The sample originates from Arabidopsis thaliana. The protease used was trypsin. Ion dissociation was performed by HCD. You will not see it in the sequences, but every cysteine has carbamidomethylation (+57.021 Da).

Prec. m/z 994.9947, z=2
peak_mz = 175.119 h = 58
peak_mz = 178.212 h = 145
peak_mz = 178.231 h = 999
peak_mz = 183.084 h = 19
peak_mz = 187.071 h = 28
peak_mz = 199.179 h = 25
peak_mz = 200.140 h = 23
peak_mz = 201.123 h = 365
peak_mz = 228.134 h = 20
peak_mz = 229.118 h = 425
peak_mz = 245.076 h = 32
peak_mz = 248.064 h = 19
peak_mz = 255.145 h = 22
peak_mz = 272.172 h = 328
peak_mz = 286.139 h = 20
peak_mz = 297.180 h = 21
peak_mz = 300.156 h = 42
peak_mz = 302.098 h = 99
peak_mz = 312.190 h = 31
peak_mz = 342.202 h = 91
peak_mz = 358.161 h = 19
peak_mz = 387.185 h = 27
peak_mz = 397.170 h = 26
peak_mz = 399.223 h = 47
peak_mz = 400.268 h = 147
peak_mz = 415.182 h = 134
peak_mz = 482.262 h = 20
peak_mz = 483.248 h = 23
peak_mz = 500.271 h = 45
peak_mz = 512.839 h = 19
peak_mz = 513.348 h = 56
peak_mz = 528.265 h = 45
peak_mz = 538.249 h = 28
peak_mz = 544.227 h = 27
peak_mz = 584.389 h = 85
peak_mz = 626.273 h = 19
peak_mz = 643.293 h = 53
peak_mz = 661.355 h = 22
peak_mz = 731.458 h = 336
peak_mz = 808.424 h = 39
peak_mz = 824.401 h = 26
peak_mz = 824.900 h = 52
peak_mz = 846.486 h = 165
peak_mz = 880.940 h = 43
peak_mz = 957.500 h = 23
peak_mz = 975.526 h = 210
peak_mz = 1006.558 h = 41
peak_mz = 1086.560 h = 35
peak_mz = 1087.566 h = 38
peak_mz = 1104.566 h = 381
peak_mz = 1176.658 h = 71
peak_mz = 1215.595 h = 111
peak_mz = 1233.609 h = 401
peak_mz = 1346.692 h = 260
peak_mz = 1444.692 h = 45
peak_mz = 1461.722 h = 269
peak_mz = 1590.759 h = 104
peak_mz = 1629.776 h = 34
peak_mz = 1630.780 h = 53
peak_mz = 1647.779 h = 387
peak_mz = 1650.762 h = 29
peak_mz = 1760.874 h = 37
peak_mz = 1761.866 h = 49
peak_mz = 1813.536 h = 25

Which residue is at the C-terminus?
That is arginine (R).

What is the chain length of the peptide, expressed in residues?
17 residues in total.

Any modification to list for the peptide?
No, none to report.

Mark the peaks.
175.119 [y1] | 187.071 [int(GE)] | 201.123 [a2] | 229.118 [b2] | 245.076 [int(ED)] | 255.145 [y2-NH3] | 272.172 [y2] | 300.156 [int(LGE)] | 302.098 [int(GED)] | 342.202 [b3] | 358.161 [int(EDL)] | 399.223 [b4] | 400.268 [y3] | 415.182 [int(LGED)] | 500.271 [a5] | 513.348 [y4] | 528.265 [b5] | 584.389 [y5] | 643.293 [b6] | 731.458 [y6] | 824.401 [y14(2+)] | 846.486 [y7] | 880.940 [y15(2+)] | 975.526 [y8] | 1086.560 [y9-H2O] | 1087.566 [y9-H2O+i] | 1104.566 [y9] | 1215.595 [y10-H2O] | 1233.609 [y10] | 1346.692 [y11] | 1444.692 [y12-NH3] | 1461.722 [y12] | 1590.759 [y13] | 1629.776 [y14-H2O] | 1630.780 [y14-H2O+i] | 1647.779 [y14] | 1760.874 [y15] | 1761.866 [y15+i]

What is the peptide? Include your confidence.
  DLLGEDLEEEDFALKPR	very high

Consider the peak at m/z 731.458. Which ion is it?
For m/z 731.458, the assignment is y6: the last 6 residues (FALKPR), charge 1+.

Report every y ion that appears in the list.
y1, y2, y3, y4, y5, y6, y7, y8, y9, y10, y11, y12, y13, y14 and y15.

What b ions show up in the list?
b2, b3, b4, b5 and b6.